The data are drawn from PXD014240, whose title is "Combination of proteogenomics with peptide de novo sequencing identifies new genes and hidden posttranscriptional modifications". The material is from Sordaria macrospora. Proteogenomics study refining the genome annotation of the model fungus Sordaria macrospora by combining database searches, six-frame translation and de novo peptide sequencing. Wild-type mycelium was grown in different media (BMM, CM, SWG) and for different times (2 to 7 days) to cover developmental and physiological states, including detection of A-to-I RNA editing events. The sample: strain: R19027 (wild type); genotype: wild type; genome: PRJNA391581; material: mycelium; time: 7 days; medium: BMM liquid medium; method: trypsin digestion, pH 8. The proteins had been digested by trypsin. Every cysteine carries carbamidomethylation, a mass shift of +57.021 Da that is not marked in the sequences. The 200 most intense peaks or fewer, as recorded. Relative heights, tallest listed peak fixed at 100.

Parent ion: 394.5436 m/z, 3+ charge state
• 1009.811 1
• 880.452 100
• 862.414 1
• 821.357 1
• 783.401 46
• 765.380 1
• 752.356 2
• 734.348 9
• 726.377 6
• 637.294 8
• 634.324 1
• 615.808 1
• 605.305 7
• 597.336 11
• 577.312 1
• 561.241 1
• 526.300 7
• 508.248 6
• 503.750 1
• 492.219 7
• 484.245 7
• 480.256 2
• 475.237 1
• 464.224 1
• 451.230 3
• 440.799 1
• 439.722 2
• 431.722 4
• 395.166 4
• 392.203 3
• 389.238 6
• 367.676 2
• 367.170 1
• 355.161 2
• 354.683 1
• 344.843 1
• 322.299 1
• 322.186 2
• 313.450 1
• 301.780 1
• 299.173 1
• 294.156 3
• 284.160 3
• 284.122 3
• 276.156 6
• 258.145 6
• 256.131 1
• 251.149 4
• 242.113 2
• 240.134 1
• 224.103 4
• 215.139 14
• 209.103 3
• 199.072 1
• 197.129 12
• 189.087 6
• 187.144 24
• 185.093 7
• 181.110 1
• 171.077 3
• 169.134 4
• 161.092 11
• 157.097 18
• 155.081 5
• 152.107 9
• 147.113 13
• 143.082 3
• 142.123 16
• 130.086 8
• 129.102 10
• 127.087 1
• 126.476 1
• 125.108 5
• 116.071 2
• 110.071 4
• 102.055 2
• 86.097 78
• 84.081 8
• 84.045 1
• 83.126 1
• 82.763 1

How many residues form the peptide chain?
The peptide is 11 residues long.

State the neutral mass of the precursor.
Taking the proton mass 1.00728 off the m/z and then multiplying by 3 gives 1180.609 Da.

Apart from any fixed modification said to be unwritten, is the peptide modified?
Yes, this peptide has deamidation on Q6.

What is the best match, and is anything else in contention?
LTSPGQ(+0.98)AHLEK (0.99)

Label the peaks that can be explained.
y1 (147.113); y2 (276.156); y3 (389.238); y4 (526.300); y5 (597.336); y5++ (299.173); y6 (726.377); y7 (783.401); y7++ (392.203); y8 (880.452); y8+++ (294.156); y9++ (484.245); b2 (215.139); y1-H2O (129.102); y1-NH3 (130.086); y2-H2O (258.145); y6-H2O++ (354.683); y7-H2O (765.380); y8-H2O++ (431.722); y9-H2O++ (475.237); b2-H2O (197.129); b3-H2O (284.160); a2 (187.144); int(PG-CO) (127.087); int(PG) (155.081); int(SP-CO) (157.097); int(TS-CO) (161.092); int(TS-H2O) (171.077); int(AH-CO) (181.110); int(SP) (185.093); int(TS) (189.087); int(AH) (209.103); int(SPG-H2O) (224.103); int(SPG) (242.113); int(HL) (251.149); int(PGQ(+0.98)) (284.122); int(AHL) (322.186); int(PGQ(+0.98)A) (355.161); int(GQ(+0.98)AH) (395.166); int(Q(+0.98)AHL) (451.230); int(PGQ(+0.98)AH) (492.219); int(PGQ(+0.98)AHL) (605.305); imm. E-H2O (84.045); imm. K-NH3 (84.081); imm. L/I (86.097); imm. E (102.055); imm. H (110.071)